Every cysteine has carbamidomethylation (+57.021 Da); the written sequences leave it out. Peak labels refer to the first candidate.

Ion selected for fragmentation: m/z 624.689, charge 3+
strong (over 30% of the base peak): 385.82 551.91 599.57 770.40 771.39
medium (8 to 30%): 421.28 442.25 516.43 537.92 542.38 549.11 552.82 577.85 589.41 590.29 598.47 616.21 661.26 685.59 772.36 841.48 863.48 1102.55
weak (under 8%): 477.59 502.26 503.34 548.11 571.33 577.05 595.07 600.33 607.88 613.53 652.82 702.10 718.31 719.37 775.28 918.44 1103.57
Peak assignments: {"503.34": "y4", "616.21": "y5 +I", "770.40": "y7 +PG", "385.82": "y7^2+", "841.48": "y8 +A", "421.28": "y8^2+", "542.38": "y10^2+ +EI", "918.44": "b8", "516.43": "b9^2+ +I", "1102.55": "b10 +A", "551.91": "b10^2+", "685.59": "b13^2+ +PGI", "863.48": "b16^2+ or y16-18^2+", "771.39": "y7 isotope", "1103.57": "b10 isotope"}
Shortlist:
* KDGVYLIEIAPGIDLQK, 0.99
Molecular formula: C86H142N20O26
Theoretical neutral mass: 1871.0404 Da
Explained intensity: 58%
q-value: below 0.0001
Neutral mass: 1871.045 Da
Order not shown by the fragments: K1-I7, P11-G12, D14-K17

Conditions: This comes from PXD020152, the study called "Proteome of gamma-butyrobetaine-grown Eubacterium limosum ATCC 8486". Species: Eubacterium limosum. Sample conditions: strain: ATCC 8486; genome: CP019962.1; material: cells; treatment: gamma-butyrobetaine as growth substrate; dose: 50 mM; medium: defined anaerobic low salt medium. Cleaved with trypsin. The data come from Orbitrap Fusion. Fragments were measured at unit resolution, so match them within 0.5 m/z.